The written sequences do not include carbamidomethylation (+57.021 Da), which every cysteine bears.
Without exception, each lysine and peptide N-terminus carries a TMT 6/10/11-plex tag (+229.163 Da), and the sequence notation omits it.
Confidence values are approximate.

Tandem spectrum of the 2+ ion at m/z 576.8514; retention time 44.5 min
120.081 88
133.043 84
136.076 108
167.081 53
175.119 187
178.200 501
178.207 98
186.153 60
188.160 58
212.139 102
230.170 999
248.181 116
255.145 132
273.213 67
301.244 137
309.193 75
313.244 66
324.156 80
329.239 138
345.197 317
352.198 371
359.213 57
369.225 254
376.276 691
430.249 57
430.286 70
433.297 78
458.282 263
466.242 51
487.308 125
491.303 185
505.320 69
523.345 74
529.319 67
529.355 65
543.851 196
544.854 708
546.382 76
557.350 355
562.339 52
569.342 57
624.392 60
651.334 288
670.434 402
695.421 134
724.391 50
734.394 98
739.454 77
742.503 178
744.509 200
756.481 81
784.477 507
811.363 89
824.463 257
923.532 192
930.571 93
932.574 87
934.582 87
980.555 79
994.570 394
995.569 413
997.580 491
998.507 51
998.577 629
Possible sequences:
1. VEVLNPPR (confident)
PTMs: only the fixed ones
Elemental formula: C49[13C]4H90N13[15N]O14
Calculated monoisotopic mass: 1151.6865 Da
Precursor error: +1.5 ppm
Bonds covered: 6 of 7
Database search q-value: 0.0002
Order not shown by the fragments: none
Annotated peaks: 175.119 y1, 230.170 tag ion, 255.145 y2-NH3, 301.244 a1, 329.239 b1, 352.198 y3-NH3, 369.225 y3, 430.286 a2, 458.282 b2, 466.242 y4-NH3, 529.355 a3, 557.350 b3, 670.434 b4, 695.421 y6, 756.481 a5, 784.477 b5, 824.463 y7

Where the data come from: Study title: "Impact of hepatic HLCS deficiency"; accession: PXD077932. Organism of origin: Mus musculus. Experimental condition: run type: fraction series; material: liver; genotype: Hlcs floxed; time: 24 h fasted; tmt mix: eGFP-injected control and iCre-injected Hlcs liver knockout; fraction: 4. The enzyme used for digestion was trypsin. Spectra were recorded on Orbitrap Fusion Lumos using HCD fragmentation.